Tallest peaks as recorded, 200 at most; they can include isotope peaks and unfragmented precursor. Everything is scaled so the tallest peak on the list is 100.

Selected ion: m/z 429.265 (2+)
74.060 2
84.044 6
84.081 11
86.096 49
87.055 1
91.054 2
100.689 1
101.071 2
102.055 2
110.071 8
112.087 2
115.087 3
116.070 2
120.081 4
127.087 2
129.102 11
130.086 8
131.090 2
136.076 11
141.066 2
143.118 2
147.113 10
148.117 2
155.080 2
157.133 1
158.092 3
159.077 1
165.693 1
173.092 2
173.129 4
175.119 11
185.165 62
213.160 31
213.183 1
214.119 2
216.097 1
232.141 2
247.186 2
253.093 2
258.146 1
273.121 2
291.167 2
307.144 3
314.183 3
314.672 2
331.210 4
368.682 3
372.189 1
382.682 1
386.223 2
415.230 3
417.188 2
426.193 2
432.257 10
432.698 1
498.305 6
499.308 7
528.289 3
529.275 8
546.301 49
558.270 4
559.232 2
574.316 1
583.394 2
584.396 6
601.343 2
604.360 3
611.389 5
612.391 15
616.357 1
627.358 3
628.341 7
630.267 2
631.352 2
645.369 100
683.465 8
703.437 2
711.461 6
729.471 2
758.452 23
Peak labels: 175.12 = y1 | 331.21 = y3 | 432.26 = y4 | 546.30 = y5 | 645.37 = y6 | 758.45 = y7 | 213.16 = b2 | 158.09 = y1-NH3 | 314.18 = y3-NH3 | 415.23 = y4-NH3 | 528.29 = y5-H2O | 529.28 = y5-NH3 | 627.36 = y6-H2O | 628.34 = y6-NH3 | 314.67 = y6-NH3 2+ | 185.17 = a2 | 141.07 = internal TG-H2O | 159.08 = internal TG | 214.12 = internal VN | 216.10 = internal NT | 258.15 = internal TGV | 273.12 = internal NTG | 372.19 = internal VNTG | 74.06 = immonium T | 86.10 = immonium L/I | 87.06 = immonium N | 112.09 = immonium R-NH3
Proposed peptides:
- VLVNTGVR: confident
Modifications: none; Molecular formula: C37H68N12O11; Calculated monoisotopic mass: 856.5131 Da; Explained intensity: 66%

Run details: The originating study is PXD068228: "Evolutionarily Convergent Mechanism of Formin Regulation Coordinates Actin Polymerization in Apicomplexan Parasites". The sample is from Toxoplasma gondii ME49. Recorded for this sample: strain: ME49; extract: in-gel tryptic digest. Enzymatic digestion was performed using trypsin. Source instrument: Orbitrap Eclipse.